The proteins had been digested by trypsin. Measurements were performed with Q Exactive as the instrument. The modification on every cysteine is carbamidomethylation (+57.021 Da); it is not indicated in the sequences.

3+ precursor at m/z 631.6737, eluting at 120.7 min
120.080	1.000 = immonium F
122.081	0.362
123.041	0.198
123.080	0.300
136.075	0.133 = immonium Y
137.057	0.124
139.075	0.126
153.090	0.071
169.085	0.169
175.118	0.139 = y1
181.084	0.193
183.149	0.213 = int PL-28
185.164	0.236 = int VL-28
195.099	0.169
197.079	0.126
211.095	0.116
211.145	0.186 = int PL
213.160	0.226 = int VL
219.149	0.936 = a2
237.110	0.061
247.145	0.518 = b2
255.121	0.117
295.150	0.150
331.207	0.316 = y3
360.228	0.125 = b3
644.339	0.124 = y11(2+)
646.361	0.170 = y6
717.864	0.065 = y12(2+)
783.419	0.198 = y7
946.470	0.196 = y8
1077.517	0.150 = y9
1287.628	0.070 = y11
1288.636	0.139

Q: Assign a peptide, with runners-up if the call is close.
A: {"FVLVFPLMYHSLN(+0.98)GVR": 0.95}

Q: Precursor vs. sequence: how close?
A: theoretical_mz=631.6746; error=-1.4 ppm.

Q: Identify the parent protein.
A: Succinate dehydrogenase cytochrome b560 subunit, mitochondrial (Sdhc, F7FI92), residues 118 to 133.

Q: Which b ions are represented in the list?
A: b2 and b3.